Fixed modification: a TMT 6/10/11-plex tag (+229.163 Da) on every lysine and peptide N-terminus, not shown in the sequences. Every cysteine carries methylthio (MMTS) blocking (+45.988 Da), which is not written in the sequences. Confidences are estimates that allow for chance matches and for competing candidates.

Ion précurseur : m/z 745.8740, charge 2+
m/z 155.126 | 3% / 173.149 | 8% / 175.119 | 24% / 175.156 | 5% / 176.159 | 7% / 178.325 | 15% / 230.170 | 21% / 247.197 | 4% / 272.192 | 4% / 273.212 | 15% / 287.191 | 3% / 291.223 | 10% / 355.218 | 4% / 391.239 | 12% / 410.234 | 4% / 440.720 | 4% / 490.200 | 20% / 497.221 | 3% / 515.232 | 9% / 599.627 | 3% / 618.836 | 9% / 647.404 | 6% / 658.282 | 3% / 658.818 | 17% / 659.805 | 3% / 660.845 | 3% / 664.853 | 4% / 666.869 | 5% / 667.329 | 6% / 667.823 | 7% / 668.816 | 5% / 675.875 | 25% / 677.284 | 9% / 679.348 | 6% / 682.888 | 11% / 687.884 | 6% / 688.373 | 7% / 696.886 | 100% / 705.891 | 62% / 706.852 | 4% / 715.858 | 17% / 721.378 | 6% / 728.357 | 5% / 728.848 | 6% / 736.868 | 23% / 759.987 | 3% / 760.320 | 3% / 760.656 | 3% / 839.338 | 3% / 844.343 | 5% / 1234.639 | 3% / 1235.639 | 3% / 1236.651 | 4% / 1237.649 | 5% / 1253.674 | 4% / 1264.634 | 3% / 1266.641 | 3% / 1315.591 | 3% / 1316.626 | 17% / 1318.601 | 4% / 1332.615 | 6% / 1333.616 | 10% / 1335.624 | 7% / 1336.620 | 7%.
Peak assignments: y1 at 175.119, y3 at 647.404, b1 at 287.191, b3 at 658.282, b5 at 844.343, b7 at 1316.626, b7²⁺ at 658.818, parent-H3PO4²⁺ at 696.886, parent-H2O²⁺ at 736.868, intact tag at 230.170
Assignment: GY(+79.97)QGEKDR
Conf.: 99%
Modified residues: phosphorylation on Y2; Molecular formula: C55[13C]8H102N15[15N]2O22P; Monoisotopic mass: 1489.7332 Da; Bond coverage: 4 of 7; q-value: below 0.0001; Residues the ladder does not order: Y2-Q3, G4-E5, K6-D7

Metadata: The sample comes from Mus musculus. Experimental condition: strain: C57BL/6J; material: quadriceps muscle; extract: TiO2 phosphopeptide enrichment (acetyl-lysine flow-through); sex: male; mixed groups: young, aged, aged + Corylin, pooled reference. Peptides were generated by digestion with trypsin. Spectra from Orbitrap Fusion Lumos.